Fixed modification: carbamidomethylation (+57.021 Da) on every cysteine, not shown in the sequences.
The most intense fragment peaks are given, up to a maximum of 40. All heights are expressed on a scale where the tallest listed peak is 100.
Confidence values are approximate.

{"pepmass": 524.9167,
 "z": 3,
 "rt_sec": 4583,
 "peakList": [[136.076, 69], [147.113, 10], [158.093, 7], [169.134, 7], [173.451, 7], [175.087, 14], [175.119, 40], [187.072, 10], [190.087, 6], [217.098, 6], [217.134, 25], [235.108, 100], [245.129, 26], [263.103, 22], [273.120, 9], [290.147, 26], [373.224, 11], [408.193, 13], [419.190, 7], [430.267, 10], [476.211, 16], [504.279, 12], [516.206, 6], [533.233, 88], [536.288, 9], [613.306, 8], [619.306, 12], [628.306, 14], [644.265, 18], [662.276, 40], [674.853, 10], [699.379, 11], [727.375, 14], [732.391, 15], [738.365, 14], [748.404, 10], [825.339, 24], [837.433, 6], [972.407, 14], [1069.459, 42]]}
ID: DFIKPFYEGGEDR, 0.99
Explained intensity: 80% | Bonds covered: 10 of 12 | Source protein: UPF0735 ACT domain-containing protein FN1487 (FN1487, Q8RDM5) | Organism: Fusobacterium nucleatum | Observed mass: 1571.728 Da | Order taken from the database: D1-F2, I3-K4
Fragment assignments: a2 = 235.108 | y5 = 533.233 | immonium Y = 136.076 | y9 = 1069.459 | y6 = 662.276 | y1 = 175.119 | internal PF = 245.129 | y2 = 290.147 | internal PF-28 = 217.134 | y7 = 825.339 | b2 = 263.103 | y6-18 = 644.265 | y4 = 476.211 | y8 = 972.407 | internal PFY = 408.193 | b4 = 504.279 | internal KPF = 373.224 | internal EG = 187.072 | b6 = 748.404 | internal KPFY = 536.288 | y2-17 = 273.120 | y3 = 419.190 | y1-17 = 158.093 | y5-17 = 516.206

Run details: The sample was sourced from Fusobacterium nucleatum subsp. nucleatum ATCC 23726. Sample details: strain: ATCC 23726; material: cells; genome: NZ_CP028109.1. The digesting enzyme was trypsin. MS instrument: Orbitrap Fusion | fragmentation: HCD.